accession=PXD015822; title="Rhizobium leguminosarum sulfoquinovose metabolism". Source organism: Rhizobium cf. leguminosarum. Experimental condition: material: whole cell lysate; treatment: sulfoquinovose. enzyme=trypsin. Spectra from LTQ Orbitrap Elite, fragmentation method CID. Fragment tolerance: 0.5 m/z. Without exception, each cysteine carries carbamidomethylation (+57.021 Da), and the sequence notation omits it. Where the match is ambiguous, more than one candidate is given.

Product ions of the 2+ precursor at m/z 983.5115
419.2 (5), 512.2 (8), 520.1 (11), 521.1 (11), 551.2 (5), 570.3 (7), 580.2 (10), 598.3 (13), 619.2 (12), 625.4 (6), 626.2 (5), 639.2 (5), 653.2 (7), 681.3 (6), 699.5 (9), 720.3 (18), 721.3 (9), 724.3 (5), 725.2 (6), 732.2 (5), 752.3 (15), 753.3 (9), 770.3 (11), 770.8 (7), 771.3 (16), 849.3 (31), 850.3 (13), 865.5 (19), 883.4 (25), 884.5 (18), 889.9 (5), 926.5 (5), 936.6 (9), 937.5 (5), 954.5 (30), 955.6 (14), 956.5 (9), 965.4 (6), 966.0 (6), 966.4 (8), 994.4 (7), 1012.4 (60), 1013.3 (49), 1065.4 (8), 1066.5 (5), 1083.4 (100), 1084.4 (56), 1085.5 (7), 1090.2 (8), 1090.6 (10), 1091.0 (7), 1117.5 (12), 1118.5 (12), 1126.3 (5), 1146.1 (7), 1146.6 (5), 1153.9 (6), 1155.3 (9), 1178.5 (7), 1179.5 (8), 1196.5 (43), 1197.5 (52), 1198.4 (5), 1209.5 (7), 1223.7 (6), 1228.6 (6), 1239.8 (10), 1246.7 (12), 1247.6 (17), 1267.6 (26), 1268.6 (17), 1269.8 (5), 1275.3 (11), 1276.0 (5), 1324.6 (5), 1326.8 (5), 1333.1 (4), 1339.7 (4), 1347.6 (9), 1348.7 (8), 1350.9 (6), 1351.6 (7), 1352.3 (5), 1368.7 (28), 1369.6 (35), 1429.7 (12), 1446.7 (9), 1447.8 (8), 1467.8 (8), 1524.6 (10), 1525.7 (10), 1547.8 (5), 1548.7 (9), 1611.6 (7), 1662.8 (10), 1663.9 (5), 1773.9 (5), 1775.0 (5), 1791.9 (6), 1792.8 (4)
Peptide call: GLIASGVTAIAYETVTDER, possible; or GLLASGVTAIAYETVTDER, possible
Precursor neutral mass: 1965.008 Da
Fragment annotation under the best match: 419.2: y3, 520.1: y4, 570.3: a7, 580.2: b7-H2O, 598.3: b7, 619.2: y5, 681.3: b8-H2O, 699.5: b8, 720.3: y6, 721.3: y6 M+1, 752.3: b9-H2O, 753.3: b9-H2O M+1, 770.3: b9, 849.3: y7, 850.3: y7 M+1, 865.5: b10-H2O, 883.4: b10, 884.5: b10 M+1, 926.5: a11, 936.6: b11-H2O, 937.5: b11-H2O M+1, 954.5: b11, 955.6: b11 M+1, 994.4: y8-H2O, 1012.4: y8, 1013.3: y8 M+1, 1065.4: y9-H2O, 1083.4: y9, 1084.4: y9 M+1, 1117.5: b12, 1178.5: y10-H2O, 1179.5: y10-NH3, 1196.5: y10, 1228.6: b13-H2O, 1246.7: b13, 1267.6: y11, 1268.6: y11 M+1, 1347.6: b14, 1348.7: b14 M+1, 1351.6: y12-NH3, 1368.7: y12, 1446.7: b15, 1447.8: b15 M+1, 1467.8: y13, 1524.6: y14, 1525.7: y14 M+1, 1547.8: b16, 1611.6: y15, 1662.8: b17, 1663.9: b17 M+1, 1773.9: b18-H2O, 1775.0: b18-H2O M+1, 1791.9: b18, 1792.8: b18 M+1